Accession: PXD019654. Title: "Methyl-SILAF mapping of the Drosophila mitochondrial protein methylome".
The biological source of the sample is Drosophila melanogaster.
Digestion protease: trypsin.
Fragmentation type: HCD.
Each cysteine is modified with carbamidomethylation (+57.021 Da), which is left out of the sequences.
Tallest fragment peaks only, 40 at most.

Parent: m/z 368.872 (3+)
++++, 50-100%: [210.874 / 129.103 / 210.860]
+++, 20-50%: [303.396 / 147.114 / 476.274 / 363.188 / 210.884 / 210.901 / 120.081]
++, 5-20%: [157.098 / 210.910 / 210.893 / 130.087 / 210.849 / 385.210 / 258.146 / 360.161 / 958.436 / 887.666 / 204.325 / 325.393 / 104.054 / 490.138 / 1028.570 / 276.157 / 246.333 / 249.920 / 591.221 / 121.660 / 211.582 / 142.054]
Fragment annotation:
104.05	imm(M)
129.10	a2
130.09	y1-NH3
147.11	y1
157.10	b2
258.15	y2-H2O
276.16	y2
360.16	int. IDM
363.19	y3
385.21	b4
476.27	y4
Peptide: GVIDMIISEK (99%)
Modifications: none | Chemical formula: C48H85N11O16S | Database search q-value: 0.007 | Order not fixed by the main ion series: G1-V2, I3-D4, M5-I6